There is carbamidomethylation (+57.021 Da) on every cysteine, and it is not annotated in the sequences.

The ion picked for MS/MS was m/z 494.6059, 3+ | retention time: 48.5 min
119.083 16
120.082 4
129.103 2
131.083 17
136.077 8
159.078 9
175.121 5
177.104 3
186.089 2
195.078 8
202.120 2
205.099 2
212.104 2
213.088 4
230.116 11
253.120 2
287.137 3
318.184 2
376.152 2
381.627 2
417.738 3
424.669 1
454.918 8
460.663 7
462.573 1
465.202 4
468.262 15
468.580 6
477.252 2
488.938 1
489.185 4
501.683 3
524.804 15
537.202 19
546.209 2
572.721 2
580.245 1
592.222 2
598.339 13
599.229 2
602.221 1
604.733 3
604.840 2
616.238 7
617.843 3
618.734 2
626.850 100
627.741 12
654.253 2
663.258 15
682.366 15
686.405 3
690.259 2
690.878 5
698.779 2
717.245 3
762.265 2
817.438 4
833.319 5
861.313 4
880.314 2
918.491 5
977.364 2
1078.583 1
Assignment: TQGFLTM[Oxidation]SRRRI - fairly high
Elemental formula: C62H108N22O18S; Bonds covered: 6 of 11; Precursor neutral mass: 1480.796 Da; Stretches of unproven order: M7-I12
Explained peaks: 626.85 is y10 2+, 682.37 is y11-NH3 2+, 468.26 is y7 2+, 524.80 is y8 2+, 598.34 is y9 2+, 230.12 is b2, 690.88 is y11 2+, 918.49 is y7-NH3, 120.08 is immonium F, 817.44 is y6-NH3, 213.09 is b2-NH3, 287.14 is b3, 417.74 is y6 2+, 617.84 is y10-H2O 2+, 212.10 is b2-H2O, 186.09 is QG internal, 202.12 is a2

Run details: Species of origin: Homo sapiens. Fragmentation was carried out by HCD.